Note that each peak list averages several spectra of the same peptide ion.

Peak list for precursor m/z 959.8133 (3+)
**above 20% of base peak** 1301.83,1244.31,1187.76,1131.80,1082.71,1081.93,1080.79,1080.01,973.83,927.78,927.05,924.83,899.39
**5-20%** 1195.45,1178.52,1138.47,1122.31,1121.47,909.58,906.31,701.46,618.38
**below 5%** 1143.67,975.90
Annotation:
b5 618.38
b6-H2O 701.46
y17-H3PO4²⁺ 924.83
precursor-H3PO4³⁺ 927.05
y17²⁺ or y18-H3PO4²⁺ 973.83
y19²⁺ 1080.01
y20-H3PO4²⁺ 1081.93
y20-H2O²⁺ 1121.47
y21-H3PO4²⁺ 1138.47
y21-H2O²⁺ or y21-NH3²⁺ 1178.52
y22-H3PO4²⁺ 1195.45
y22²⁺ 1244.31
Ranked matches:
#1 LYNNLTNVNLINSNIVGGDS(ph)IEHRK (0.30)
#2 LYNNLTNVNLINS(ph)NIVGGDSIEHRK (0.25)

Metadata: The biological material was derived from Plasmodium falciparum. The data were collected using CID fragmentation. The fragment scans are low resolution (about ±0.5 m/z).